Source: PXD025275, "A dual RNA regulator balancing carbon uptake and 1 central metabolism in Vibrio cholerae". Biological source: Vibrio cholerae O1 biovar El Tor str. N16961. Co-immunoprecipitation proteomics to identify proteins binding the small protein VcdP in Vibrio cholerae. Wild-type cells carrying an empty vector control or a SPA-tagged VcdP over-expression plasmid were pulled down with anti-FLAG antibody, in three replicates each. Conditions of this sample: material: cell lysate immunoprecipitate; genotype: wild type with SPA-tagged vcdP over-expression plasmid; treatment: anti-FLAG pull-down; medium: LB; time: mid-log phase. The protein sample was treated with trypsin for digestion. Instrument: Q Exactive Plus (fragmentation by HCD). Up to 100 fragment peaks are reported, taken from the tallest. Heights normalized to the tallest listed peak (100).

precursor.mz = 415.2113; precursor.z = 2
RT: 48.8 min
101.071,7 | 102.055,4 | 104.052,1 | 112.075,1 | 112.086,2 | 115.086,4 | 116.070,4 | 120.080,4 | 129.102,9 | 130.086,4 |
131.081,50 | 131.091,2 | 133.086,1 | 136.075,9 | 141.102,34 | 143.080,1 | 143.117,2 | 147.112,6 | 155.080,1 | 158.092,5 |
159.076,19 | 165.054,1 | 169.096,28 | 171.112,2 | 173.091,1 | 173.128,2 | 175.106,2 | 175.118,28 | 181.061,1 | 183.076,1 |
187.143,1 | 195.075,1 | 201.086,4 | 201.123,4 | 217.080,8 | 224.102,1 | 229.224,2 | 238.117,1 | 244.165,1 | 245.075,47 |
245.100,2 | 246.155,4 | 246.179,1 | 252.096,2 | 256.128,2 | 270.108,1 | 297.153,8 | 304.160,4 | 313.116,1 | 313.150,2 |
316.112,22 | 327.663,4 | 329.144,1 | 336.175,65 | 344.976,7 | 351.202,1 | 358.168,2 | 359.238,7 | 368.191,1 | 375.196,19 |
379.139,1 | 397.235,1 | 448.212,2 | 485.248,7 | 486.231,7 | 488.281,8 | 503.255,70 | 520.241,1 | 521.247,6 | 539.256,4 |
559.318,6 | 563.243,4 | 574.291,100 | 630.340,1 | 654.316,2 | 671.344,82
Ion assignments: 101.071 [immonium Q], 102.055 [immonium E], 112.086 [immonium R-NH3], 131.081 [a2], 141.102 [internal-AP-CO], 158.092 [y1-NH3], 159.076 [b2], 169.096 [internal-AP], 173.091 [internal-AE-CO], 175.118 [y1], 183.076 [internal-AE-H2O], 201.086 [internal-AE], 238.117 [b3-H2O], 256.128 [b3], 297.153 [internal-PAQ], 304.160 [y2], 327.663 [y6-NH3^2], 329.144 [internal-QAE], 336.175 [y6^2], 358.168 [y3-NH3], 368.191 [internal-APAQ], 375.196 [y3], 485.248 [y4-H2O], 486.231 [y4-NH3], 503.255 [y4], 574.291 [y5], 654.316 [y6-NH3], 671.344 [y6]
ID: SAPAQAER
Estimated probability: 99%
Modifications: none
Molecular formula: C33H56N12O13
Calculated mass: 828.4090 Da
Share of listed intensity explained: 73%
Bonds covered: 6 of 7
Protein match: Dihydrolipoyl dehydrogenase (lpd, Q9KPF6)
Taxon: Vibrio cholerae
Neutral mass: 828.408 Da
Residues the ladder does not order: S1-A2